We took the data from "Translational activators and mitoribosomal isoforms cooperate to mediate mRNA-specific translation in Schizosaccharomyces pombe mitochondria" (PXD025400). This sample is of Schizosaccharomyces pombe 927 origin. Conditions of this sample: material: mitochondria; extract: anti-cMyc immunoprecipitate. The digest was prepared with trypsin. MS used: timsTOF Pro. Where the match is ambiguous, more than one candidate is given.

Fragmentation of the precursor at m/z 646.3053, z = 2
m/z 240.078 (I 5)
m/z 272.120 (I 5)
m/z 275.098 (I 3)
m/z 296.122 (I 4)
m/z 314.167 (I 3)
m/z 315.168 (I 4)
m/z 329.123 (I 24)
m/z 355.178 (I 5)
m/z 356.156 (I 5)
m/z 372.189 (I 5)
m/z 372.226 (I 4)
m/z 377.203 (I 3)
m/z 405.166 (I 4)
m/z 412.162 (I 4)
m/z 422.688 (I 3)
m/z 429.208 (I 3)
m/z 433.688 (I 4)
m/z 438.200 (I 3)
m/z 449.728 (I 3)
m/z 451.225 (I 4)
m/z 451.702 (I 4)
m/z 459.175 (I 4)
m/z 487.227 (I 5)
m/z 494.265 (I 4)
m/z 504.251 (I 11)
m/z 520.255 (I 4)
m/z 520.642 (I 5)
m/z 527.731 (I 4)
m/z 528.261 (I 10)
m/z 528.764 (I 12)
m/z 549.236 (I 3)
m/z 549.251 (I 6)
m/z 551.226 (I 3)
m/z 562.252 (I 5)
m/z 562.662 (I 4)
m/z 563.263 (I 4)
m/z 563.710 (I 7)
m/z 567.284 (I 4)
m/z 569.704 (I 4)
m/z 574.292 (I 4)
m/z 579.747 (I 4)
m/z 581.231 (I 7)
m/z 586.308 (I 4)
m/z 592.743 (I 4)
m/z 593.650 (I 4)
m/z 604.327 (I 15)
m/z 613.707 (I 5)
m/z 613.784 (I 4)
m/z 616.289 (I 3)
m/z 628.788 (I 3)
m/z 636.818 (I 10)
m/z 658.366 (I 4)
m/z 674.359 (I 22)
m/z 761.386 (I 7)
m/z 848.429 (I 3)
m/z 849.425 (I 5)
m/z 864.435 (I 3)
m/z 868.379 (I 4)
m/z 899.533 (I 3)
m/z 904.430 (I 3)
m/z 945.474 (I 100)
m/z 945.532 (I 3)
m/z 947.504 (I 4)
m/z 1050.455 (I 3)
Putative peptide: MSQPSSAVNTNR, probability 0.90
Monoisotopic mass: 1290.5986 Da
Matched intensity: 47%
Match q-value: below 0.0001
Protein match: Cytoskeletal signaling protein slm1 (slm1, O94447)
Location: 450-461
Species: Schizosaccharomyces pombe
Precursor neutral mass: 1290.596 Da
Stretches of unproven order: M1-Q3, A7-V8, N9-R12
Interpreted peaks:
315.168: int VNT
329.123: b3-H2O
372.189: y7-H2O++
429.208: int VNTN
487.227: y4-NH3
504.251: y4
528.261: y10-H2O++
528.764: y10-NH3++
674.359: y6
761.386: y7
848.429: y8
945.474: y9